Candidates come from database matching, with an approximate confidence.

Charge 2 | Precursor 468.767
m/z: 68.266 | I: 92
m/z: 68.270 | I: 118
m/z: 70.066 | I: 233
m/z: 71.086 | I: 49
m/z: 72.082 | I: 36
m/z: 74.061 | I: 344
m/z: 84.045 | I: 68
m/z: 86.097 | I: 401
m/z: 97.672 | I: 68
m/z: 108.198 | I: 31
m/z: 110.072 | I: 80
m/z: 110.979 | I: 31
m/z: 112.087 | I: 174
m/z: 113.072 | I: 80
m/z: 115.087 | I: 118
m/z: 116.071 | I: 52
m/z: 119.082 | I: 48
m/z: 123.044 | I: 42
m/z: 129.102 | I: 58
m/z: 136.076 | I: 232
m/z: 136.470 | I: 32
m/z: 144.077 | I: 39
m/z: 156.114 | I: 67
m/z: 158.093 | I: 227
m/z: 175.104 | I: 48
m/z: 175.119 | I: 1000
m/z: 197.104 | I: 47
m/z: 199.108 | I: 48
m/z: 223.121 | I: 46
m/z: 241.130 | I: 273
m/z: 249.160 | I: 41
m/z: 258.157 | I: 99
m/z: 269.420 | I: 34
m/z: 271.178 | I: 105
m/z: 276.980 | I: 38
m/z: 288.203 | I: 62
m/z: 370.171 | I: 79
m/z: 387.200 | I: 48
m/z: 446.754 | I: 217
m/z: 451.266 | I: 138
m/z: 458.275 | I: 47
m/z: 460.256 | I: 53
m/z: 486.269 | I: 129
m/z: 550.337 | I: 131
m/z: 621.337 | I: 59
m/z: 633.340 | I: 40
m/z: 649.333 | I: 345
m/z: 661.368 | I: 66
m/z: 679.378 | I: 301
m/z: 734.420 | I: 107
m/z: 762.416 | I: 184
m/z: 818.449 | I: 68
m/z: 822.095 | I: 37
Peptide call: TREVYLR
Est. probability: 0.99
PTMs: none | Elemental formula: C41H69N13O12 | Calculated monoisotopic mass: 935.5189 Da | Neutral mass: 935.519 Da | Residues whose order the peaks leave open: T1-R2
Fragment matches: y1+ (175.12), y2+ (288.20), y3+ (451.27), y4+ (550.34), y5+ (679.38), b2+ (258.16), b3+ (387.20), b4+ (486.27), b5+ (649.33), b6+ (762.42), y1-NH3+ (158.09), y2-NH3+ (271.18), y5-H2O+ (661.37), y6-NH3+ (818.45), b2-NH3+ (241.13), b3-NH3+ (370.17), a1+ (74.06), a4+ (458.28), a5+ (621.34), a6+ (734.42), precursor-NH3++ (460.26), imm(V) (72.08), imm(E-H2O) (84.05), imm(L/I) (86.10), imm(R-NH3) (112.09), imm(Y) (136.08)

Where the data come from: Species listed for the study: Leishmania tarentolae and Trypanosoma cruzi cruzi. Digest: trypsin. Instrument of acquisition: Q Exactive.